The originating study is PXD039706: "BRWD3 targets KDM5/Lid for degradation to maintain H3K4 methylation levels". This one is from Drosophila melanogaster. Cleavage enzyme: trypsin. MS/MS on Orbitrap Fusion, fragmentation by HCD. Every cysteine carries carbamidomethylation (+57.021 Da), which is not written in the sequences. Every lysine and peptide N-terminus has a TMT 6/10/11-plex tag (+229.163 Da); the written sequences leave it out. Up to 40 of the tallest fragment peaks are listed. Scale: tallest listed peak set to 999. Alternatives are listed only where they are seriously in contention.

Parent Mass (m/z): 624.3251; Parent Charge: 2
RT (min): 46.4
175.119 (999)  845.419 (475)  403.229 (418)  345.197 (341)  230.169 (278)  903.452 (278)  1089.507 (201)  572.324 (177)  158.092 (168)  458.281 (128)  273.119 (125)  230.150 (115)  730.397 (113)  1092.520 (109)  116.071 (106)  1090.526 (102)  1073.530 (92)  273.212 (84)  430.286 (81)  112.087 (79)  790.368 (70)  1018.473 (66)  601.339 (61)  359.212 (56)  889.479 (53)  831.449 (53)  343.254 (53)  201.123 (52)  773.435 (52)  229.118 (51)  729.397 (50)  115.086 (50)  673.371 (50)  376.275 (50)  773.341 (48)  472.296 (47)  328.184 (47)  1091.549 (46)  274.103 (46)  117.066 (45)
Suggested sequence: DINTGDLDR (0.99)
PTMs: only the fixed ones
Theoretical neutral mass: 1246.6356 Da
Mass error: +0.0 ppm
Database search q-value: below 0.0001
From protein: Laminin subunit gamma-1 (LanB2, P15215)
Residues: 1560-1568
Observed mass: 1246.636 Da
Residues the ladder does not order: L7-D8
Identified fragments: 175.119 is y1, 403.229 is y3, 790.368 is y7, 903.452 is y8, 345.197 is b1, 458.281 is b2, 572.324 is b3, 673.371 is b4, 730.397 is b5, 845.419 is b6, 1073.530 is b8, 158.092 is y1-NH3, 273.119 is y2-NH3, 773.341 is y7-NH3, 430.286 is a2, 201.123 is DL-CO internal, 229.118 is DL internal, 274.103 is TGD internal, 112.087 is Imm-R-NH3, 230.169 is intact tag